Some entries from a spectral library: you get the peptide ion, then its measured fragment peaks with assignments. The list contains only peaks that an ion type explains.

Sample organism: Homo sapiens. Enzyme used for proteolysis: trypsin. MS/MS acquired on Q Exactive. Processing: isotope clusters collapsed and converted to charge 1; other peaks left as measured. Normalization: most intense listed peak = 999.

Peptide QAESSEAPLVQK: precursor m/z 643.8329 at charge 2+
101.072 / 295 [a1] | 102.055 / 390 [imm E] | 129.103 / 999 [y1-H2O]
130.087 / 355 [y1-NH3] | 147.077 / 180 [SS-CO internal] | 147.113 / 578 [y1]
157.061 / 181 [SS-H2O internal] | 172.108 / 345 [a2] | 175.071 / 90 [SS internal]
182.093 / 301 [b2-H2O] | 183.077 / 378 [b2-NH3] | 183.149 / 96 [PL-CO internal]
189.087 / 91 [ES-CO internal] | 199.072 / 258 [ES-H2O internal] | 200.103 / 274 [b2]
211.144 / 143 [PL internal] | 217.082 / 177 [ES internal] | 228.134 / 129 [VQ internal]
257.161 / 260 [y2-H2O] | 258.145 / 534 [y2-NH3] | 275.172 / 289 [y2]
280.129 / 121 [EAP-H2O internal] | 298.141 / 162 [EAP internal] | 310.213 / 109 [PLV internal]
311.136 / 167 [b3-H2O] | 312.118 / 357 [b3-NH3] | 329.146 / 173 [b3]
374.240 / 238 [y3] | 399.154 / 113 [b4-NH3] | 438.270 / 94 [PLVQ internal]
584.378 / 672 [y5] | 614.240 / 126 [b6-H2O] | 655.415 / 341 [y6]
685.277 / 246 [b7-H2O] | 782.329 / 114 [b8-H2O] | 784.454 / 134 [y7]
871.487 / 207 [y8] | 958.518 / 200 [y9] | 994.483 / 91 [b10-H2O]
1087.563 / 127 [y10]
Confidence in the match: 99%